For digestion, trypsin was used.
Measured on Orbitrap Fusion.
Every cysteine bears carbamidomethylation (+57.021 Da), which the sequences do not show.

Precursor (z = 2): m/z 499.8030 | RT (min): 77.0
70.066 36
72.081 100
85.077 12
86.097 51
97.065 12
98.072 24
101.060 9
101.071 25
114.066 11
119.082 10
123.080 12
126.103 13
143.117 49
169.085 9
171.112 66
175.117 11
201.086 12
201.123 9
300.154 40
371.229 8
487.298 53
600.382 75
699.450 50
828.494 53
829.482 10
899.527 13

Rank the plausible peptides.
  VAEVLAQLR (0.99)

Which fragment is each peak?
[(175.117, "y1"), (487.298, "y4"), (600.382, "y5"), (699.450, "y6"), (828.494, "y7"), (899.527, "y8"), (171.112, "b2"), (300.154, "b3"), (143.117, "a2"), (201.086, "int AE"), (72.081, "imm(V)"), (86.097, "imm(L/I)"), (101.071, "imm(Q)")]

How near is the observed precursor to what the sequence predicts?
The error is -0.6 ppm relative to the theoretical m/z of 499.8033.